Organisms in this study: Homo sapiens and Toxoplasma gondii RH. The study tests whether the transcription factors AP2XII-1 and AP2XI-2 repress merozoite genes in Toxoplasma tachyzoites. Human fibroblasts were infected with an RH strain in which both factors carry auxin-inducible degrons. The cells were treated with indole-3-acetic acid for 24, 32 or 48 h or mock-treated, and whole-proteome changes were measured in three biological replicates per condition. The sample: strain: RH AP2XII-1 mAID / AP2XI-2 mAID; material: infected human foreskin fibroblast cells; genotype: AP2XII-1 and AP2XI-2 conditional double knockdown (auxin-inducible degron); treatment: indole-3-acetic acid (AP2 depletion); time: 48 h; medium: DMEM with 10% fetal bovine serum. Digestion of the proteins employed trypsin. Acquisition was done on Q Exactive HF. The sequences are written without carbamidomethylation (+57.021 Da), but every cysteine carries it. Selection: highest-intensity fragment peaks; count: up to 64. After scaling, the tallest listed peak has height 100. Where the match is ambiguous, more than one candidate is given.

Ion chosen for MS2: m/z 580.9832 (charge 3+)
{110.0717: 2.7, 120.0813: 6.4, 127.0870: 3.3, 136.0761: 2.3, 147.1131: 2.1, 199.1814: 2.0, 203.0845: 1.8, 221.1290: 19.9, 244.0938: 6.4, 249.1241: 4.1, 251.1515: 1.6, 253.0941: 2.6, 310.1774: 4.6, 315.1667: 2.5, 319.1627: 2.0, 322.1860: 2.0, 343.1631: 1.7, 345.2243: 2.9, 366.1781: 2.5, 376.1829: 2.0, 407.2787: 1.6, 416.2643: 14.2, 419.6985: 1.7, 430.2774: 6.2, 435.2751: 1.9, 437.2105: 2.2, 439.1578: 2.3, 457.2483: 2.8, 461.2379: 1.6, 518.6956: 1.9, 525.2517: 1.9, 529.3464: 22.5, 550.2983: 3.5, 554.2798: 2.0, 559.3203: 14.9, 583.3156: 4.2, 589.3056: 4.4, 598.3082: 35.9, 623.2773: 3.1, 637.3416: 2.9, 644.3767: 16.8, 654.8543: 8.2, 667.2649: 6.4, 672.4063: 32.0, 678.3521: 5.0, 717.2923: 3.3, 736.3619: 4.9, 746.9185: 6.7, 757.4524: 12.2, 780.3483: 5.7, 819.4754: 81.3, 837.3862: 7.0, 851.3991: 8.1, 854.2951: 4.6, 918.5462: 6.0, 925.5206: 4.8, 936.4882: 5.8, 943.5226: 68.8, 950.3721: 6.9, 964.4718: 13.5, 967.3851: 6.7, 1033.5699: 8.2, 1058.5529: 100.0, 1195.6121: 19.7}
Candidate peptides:
- TFLALHDGELDLAAVR, very high
Elemental formula: C78H125N21O24; Mass error: +4.1 ppm; Intensity explained: 56%; From protein: N-terminal acetyltransferase complex subunit NA RG 1, putative (BN1205_064170, B6KDY4); Location: 696-711; Organism: Toxoplasma gondii
Peak labels: imm(H) 110.0717; imm(F) 120.0813; a2 221.1290; b2 249.1241; int. LH 251.1515; int. HD 253.0941; int. ALH 322.1860; y3 345.2243; int. LHD 366.1781; y4 416.2643; int. LALH 435.2751; int. HDGE 439.1578; y5 529.3464; y11-18^2+ 589.3056; y11^2+ 598.3082; y6 644.3767; y12^2+ 654.8543; y14^2+ 746.9185; y7 757.4524; y9-18 925.5206; y9 943.5226; y10 1058.5529; y11 1195.6121
Further peaks fit a co-eluting peptide: GADVFLEALAR (2+, m/z 581.32): b3 244.0938; b4 343.1631; y4 430.2774; y5 559.3203; y6 672.4063; y7 819.4754; y8 918.5462; y9 1033.5699